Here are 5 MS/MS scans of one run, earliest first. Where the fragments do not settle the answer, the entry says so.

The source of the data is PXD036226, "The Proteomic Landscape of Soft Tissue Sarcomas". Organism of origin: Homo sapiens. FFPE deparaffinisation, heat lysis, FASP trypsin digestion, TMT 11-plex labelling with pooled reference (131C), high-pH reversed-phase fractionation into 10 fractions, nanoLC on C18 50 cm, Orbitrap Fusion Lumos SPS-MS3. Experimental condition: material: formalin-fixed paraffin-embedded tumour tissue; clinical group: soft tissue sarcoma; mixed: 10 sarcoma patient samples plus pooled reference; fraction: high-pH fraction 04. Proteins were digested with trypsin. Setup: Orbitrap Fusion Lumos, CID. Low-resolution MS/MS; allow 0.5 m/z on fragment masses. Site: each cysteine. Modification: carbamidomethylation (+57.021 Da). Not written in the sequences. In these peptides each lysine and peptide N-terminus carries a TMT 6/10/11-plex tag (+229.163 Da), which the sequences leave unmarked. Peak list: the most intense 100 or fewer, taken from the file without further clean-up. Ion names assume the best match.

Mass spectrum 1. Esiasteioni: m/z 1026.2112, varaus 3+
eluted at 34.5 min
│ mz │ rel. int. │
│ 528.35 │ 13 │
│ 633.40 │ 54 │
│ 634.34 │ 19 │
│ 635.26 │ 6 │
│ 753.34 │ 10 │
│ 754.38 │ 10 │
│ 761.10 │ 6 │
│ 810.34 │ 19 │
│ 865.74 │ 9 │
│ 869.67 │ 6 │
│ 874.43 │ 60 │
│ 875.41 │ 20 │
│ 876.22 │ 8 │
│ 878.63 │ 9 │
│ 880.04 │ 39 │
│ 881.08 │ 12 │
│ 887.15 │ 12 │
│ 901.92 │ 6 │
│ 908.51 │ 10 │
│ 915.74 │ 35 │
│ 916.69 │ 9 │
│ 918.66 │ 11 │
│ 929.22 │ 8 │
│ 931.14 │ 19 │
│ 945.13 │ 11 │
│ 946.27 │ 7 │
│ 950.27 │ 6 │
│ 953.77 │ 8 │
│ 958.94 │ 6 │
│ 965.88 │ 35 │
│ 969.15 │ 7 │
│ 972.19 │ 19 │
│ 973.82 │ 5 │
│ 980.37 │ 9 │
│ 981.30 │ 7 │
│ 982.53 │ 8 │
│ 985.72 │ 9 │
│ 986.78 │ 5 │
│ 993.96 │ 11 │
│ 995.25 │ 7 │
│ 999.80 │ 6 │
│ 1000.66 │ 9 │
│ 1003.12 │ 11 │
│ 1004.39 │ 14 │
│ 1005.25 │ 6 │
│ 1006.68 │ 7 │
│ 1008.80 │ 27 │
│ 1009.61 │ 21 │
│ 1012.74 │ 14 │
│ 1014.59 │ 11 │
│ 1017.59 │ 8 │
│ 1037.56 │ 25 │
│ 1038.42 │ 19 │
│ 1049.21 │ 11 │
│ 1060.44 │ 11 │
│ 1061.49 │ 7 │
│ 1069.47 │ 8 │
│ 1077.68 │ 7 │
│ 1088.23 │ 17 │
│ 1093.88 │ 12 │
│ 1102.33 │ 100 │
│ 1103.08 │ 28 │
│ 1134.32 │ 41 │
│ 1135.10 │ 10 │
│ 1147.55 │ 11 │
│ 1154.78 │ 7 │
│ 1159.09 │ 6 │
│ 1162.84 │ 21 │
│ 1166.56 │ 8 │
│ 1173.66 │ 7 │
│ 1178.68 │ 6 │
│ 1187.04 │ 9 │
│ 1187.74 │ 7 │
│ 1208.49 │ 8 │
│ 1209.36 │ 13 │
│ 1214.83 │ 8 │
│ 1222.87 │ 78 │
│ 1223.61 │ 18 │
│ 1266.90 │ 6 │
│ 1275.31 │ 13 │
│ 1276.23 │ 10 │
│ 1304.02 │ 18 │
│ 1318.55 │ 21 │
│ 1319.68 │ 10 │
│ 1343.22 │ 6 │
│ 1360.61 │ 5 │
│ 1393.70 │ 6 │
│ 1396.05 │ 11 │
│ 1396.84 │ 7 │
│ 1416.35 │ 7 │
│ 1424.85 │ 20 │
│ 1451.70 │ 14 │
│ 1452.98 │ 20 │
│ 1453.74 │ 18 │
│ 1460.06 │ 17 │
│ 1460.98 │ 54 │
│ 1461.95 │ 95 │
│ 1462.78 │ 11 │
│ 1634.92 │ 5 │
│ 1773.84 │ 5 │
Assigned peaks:
mz,ion
528.35,b4
633.40,y4
634.34,y4 13C
753.34,b6
810.34,b7
869.67,y24+++
874.43,y7
875.41,y7 13C
880.04,b15++
887.15,y14++
908.51,b16++
915.74,y15++
965.88,b17++
972.19,y16++
980.37,b9
981.30,b9 13C
1037.56,b10 or b19++
1049.21,y18++
1060.44,y9
1061.49,y9 13C
1077.68,y19++
1102.33,b20++
1134.32,y20++ or b11
1147.55,y10
1162.84,y21++
1187.04,b22++
1222.87,b23++
1275.31,y23++
1304.02,y24++
1318.55,y12
1319.68,y12 13C
1396.05,y26++
Possible peptides:
1. GPSGPQGP[Oxidation]GGPP[Oxidation]GPKGNSGEP[Oxidation]GAP[Oxidation]GSK	likely
Observed mass: 3075.612 Da

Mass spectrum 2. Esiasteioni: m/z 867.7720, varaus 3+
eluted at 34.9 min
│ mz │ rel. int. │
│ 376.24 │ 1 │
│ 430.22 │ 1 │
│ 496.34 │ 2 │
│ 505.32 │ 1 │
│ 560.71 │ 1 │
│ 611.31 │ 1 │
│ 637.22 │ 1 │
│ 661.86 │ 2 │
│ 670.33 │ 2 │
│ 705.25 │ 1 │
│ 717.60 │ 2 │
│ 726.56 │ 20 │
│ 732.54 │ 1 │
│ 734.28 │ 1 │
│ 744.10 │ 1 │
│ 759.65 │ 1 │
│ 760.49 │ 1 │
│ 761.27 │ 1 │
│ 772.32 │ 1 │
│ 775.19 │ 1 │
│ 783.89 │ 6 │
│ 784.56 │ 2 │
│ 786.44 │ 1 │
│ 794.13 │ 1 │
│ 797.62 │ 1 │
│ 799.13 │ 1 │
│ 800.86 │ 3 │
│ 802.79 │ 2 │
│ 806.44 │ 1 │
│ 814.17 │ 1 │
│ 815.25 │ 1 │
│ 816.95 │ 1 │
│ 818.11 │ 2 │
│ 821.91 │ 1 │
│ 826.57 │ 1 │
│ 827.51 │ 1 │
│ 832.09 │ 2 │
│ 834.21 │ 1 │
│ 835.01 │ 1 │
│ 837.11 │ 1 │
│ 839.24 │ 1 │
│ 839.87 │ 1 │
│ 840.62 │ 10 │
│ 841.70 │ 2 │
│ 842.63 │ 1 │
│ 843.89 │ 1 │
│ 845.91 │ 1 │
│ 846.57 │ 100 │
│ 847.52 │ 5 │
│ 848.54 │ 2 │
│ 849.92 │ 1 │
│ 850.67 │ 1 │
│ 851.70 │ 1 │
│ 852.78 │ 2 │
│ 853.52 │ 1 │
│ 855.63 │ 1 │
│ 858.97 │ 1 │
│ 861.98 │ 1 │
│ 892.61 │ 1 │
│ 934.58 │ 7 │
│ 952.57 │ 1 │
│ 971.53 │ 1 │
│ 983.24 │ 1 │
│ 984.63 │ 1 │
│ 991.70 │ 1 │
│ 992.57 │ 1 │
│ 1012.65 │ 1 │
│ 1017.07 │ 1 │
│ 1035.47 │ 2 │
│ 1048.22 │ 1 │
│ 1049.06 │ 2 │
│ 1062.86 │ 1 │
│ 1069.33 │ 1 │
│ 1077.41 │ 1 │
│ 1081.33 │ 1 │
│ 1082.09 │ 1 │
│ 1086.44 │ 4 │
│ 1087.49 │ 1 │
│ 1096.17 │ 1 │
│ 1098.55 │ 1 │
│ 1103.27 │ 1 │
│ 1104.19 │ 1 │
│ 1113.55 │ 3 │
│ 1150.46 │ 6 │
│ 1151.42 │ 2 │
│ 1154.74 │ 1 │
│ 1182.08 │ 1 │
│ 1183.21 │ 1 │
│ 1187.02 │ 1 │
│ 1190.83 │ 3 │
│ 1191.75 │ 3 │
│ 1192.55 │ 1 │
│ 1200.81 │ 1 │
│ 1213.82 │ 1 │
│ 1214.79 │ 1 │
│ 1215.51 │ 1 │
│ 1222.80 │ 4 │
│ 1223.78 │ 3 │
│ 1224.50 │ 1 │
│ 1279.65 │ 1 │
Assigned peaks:
mz,ion
726.56,y8++
783.89,y9++
934.58,y12++
1035.47,b7
1150.46,b8
1151.42,b8 13C
Possible peptides:
1. M[Oxidation]QNDTAEN[Deamidated]ETTEKEEK	confident
Backbone bonds with an ion: 3 of 15
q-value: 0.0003
Protein: Caldesmon (CALD1, Q05682)
Observed mass: 2600.294 Da

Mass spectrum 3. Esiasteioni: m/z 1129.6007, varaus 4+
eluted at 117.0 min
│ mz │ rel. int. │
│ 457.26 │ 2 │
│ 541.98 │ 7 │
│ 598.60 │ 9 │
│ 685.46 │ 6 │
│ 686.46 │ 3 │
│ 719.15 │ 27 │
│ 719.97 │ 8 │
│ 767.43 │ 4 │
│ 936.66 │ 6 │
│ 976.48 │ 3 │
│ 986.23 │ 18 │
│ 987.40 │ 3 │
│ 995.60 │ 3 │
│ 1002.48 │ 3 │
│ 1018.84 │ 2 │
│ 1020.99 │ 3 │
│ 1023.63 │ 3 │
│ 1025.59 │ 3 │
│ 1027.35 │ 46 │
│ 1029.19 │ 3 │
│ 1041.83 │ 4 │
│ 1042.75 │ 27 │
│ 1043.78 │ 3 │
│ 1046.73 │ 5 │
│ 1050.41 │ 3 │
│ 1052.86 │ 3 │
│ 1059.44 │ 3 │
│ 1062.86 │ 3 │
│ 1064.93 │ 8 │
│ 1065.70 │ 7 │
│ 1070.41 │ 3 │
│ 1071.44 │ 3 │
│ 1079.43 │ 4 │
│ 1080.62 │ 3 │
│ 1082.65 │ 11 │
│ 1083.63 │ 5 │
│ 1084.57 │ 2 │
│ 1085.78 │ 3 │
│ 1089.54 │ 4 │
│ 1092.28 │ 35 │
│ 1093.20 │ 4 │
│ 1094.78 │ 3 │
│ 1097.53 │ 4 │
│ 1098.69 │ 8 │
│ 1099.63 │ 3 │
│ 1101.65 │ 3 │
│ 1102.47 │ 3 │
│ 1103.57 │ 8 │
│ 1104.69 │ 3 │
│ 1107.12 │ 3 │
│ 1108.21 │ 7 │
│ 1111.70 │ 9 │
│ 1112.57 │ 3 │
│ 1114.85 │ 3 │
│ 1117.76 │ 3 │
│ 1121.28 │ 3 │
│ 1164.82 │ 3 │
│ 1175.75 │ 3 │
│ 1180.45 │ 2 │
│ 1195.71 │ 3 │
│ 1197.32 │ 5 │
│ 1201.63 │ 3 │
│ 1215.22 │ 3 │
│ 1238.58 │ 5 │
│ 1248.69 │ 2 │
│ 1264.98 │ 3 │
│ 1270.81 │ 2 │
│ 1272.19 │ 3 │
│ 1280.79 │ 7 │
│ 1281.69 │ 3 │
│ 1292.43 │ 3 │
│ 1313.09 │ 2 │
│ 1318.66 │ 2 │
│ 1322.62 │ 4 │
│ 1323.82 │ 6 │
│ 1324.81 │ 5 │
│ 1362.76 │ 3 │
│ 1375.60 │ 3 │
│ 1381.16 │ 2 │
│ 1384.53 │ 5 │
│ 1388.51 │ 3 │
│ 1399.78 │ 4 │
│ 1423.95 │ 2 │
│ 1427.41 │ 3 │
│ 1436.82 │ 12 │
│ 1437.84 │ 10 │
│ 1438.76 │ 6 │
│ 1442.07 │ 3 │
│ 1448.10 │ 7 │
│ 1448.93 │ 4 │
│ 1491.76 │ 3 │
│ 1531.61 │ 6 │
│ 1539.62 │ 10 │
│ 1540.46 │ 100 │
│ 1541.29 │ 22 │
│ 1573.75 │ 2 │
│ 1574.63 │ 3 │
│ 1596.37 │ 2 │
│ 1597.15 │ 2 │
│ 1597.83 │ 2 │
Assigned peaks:
mz,ion
598.60,y7++ or b9++
719.15,b11++
1025.59,b7
1082.65,y6 or b8
1323.82,b10
1324.81,b10 13C
1436.82,b11
1437.84,b11 13C
1539.62,y25++
Possible peptides:
1. IIPTLEEGLQLPSPTATSQLPLESDAVECLN[Deamidated]YQHYK picked at isotope +1	possible
2. IIPTLEEGLQLPSPTATSQLPLESDAVECLNYQ[Deamidated]HYK picked at isotope +1	unlikely
3. IIPTLEEGLQLPSPTATSQLPLESDAVECLN[Deamidated]YQ[Deamidated]HYK	unlikely
Deamidation and a 13C precursor both add about 1 Da.
Protein: Heterogeneous nuclear ribonucleoprotein K (HNRNPK, P61978)
Observed mass: 4514.374 Da (M+1 peak)

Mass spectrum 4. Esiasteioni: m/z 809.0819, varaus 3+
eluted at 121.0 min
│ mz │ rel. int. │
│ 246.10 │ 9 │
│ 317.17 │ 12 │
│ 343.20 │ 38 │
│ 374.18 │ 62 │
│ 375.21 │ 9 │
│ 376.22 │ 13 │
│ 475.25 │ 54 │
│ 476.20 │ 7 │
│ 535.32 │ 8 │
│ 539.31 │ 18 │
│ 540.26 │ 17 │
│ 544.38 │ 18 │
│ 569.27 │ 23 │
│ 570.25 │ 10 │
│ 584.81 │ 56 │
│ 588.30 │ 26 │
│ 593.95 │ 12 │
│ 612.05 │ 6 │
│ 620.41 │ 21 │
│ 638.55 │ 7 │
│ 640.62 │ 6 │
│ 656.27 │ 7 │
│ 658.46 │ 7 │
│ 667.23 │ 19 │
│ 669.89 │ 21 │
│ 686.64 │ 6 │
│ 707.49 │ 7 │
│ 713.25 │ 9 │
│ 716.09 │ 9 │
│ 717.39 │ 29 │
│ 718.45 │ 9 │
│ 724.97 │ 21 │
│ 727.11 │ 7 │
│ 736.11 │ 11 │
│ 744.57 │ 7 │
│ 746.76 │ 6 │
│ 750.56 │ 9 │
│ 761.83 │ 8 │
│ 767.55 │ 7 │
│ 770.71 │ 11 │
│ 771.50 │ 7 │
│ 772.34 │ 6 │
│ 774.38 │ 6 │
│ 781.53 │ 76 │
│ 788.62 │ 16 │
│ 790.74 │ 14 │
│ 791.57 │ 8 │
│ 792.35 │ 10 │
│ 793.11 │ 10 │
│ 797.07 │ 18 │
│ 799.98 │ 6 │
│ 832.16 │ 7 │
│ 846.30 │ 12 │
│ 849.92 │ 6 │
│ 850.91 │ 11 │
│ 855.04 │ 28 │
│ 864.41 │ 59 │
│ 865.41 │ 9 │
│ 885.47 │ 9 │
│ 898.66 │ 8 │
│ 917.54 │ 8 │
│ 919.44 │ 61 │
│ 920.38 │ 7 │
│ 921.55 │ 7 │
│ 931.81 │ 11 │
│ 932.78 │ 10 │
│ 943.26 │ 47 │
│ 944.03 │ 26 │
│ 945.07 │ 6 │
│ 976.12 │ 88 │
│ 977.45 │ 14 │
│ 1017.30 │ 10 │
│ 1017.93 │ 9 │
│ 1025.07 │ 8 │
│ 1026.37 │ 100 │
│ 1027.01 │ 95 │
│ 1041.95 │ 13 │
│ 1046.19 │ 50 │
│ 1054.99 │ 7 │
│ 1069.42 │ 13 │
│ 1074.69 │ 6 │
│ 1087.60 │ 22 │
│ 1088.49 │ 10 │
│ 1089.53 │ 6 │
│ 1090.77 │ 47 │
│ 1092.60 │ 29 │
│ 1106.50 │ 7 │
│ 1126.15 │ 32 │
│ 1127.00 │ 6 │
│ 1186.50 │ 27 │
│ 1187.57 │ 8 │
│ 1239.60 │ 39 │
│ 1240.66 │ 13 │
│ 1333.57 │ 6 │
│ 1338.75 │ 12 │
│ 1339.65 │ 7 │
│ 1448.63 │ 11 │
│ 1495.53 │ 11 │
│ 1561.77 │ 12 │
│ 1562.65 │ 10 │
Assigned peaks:
mz,ion
246.10,y2
317.17,y3
343.20,b1
374.18,y4
375.21,y4 13C
475.25,y5
476.20,y5 13C
544.38,b9++
569.27,b3
584.81,b10-H2O++
588.30,y6
593.95,b10++
620.41,y11++
656.27,b4
658.46,b11-H2O++
667.23,b11++
669.89,y12++
713.25,y13++ or b5
717.39,y7
718.45,y7 13C
724.97,b12++
761.83,y14-H2O++
770.71,y14++
781.53,b13++
855.04,b14++
864.41,y8
865.41,y8 13C
885.47,b7 or y17++
919.44,b15++
976.12,b16++
977.45,y9
1026.37,b17++
1041.95,y20++
1046.19,b18-H2O++
1054.99,b18++
1069.42,b9-H2O
1087.60,b9
1088.49,b9 13C
1090.77,b19++
1092.60,y10
1126.15,b20++
1186.50,b10
1187.57,b10 13C
1239.60,y11
1240.66,y11 13C
1333.57,b11
1338.75,y12
1339.65,y12 13C
1448.63,b12
1561.77,b13
1562.65,b13 13C
Possible peptides:
1. IPESGGDN[Deamidated]SVFDIFELTGAAR	probable
Backbone bonds with an ion: 16 of 20
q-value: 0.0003
Protein: Thrombospondin-1 (THBS1, P07996)
Observed mass: 2424.224 Da

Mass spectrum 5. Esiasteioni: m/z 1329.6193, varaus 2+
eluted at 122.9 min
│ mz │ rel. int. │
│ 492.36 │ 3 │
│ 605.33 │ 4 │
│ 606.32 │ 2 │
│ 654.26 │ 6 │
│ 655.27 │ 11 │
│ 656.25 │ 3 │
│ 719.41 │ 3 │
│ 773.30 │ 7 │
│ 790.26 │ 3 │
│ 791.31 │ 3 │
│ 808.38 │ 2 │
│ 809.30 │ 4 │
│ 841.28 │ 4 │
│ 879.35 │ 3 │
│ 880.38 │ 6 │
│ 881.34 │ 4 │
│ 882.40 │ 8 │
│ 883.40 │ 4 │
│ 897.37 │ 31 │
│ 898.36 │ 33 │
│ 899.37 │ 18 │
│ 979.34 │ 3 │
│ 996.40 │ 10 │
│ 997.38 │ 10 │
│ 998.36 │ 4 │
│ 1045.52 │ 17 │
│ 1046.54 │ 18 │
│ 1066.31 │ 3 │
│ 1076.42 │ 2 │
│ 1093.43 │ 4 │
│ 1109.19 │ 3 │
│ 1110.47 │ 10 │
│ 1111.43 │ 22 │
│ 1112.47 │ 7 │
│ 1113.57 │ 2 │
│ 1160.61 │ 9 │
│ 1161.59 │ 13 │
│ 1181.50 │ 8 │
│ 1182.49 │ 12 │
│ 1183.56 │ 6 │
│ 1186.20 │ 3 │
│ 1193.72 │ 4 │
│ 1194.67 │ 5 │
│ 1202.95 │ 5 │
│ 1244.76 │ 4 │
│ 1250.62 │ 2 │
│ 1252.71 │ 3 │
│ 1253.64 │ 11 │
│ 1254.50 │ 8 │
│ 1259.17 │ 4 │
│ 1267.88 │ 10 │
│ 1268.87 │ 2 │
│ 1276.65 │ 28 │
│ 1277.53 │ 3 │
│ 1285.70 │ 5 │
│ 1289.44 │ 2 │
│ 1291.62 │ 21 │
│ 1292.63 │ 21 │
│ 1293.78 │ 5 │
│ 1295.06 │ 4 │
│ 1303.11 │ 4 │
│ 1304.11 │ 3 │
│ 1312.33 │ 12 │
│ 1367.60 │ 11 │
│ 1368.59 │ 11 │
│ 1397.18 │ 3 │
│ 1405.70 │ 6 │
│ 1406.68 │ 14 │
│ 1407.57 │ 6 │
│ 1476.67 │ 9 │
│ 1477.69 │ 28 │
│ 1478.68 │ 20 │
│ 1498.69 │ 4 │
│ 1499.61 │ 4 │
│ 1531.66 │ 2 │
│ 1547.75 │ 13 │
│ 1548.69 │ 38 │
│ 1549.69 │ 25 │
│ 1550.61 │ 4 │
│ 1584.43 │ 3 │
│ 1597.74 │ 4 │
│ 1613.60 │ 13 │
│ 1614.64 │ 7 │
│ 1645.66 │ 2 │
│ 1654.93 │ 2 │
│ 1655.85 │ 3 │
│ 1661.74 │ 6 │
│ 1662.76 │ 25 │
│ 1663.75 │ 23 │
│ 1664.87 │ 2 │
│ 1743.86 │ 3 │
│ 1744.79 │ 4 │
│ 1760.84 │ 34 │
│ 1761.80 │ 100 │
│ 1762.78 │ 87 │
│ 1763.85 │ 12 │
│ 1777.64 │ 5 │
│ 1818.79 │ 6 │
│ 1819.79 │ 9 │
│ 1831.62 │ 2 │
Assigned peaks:
mz,ion
492.36,b2
605.33,b3
654.26,y6
719.41,b4
879.35,y8-H2O
880.38,y8-NH3
881.34,y8-NH3 13C
882.40,b5
883.40,b5 13C
897.37,y8
979.34,y9-NH3
996.40,y9
1045.52,b6
1093.43,y10-NH3
1110.47,y10
1160.61,b7
1181.50,y11
1291.62,b8
1292.63,b8 13C
1367.60,y13
1368.59,y13 13C
1406.68,b9
1407.57,b9 13C
1477.69,b10
1478.68,b10 13C
1498.69,y14
1531.66,b11-NH3
1548.69,b11
1549.69,b11 13C
1613.60,y15
1614.64,y15 13C
1645.66,b12-NH3
1662.76,b12
1663.75,b12 13C
1743.86,b13-H2O
1744.79,b13-NH3
1761.80,b13
1762.78,b13 13C
1818.79,b14
Possible peptides:
1. VYINYYDMN[Deamidated]AANVGWNN[Deamidated]STFA	possible
2. VYINYYDMN[Deamidated]AANVGWN[Deamidated]NSTFA	unlikely
3. VYINYYDMNAAN[Deamidated]VGWNN[Deamidated]STFA	unlikely
4. VYINYYDMNAAN[Deamidated]VGWN[Deamidated]NSTFA	unlikely
These differ only in where the modification sits.
Protein: Macrophage migration inhibitory factor (MIF, P14174)
Observed mass: 2657.224 Da